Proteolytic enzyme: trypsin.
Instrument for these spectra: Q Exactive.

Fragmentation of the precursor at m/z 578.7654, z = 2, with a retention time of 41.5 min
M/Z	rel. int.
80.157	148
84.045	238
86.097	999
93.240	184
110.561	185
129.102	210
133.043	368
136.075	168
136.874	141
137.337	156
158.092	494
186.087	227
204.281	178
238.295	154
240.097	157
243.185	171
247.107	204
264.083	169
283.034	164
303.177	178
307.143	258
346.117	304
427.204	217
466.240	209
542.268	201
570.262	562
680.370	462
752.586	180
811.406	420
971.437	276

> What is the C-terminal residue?
R, arginine.

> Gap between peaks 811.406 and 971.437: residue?
Observed 160.031, residue mass 160.031, matched to cysteine (C) with carbamidomethylation.

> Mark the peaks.
imm(Q-NH3): 84.045
imm(L/I): 86.097
imm(C(cam)): 133.043
imm(Y): 136.075
a2: 158.092
b2: 186.087
y2: 303.177
b3: 346.117
y3: 466.240
y5: 680.370
y6: 811.406
y7: 971.437

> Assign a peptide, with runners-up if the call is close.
{"NAC(cam)MTLYQR": "secure, 99%"}

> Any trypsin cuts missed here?
No, none.

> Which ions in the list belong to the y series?
y2, y3, y5, y6 and y7.

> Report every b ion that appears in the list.
b2 and b3.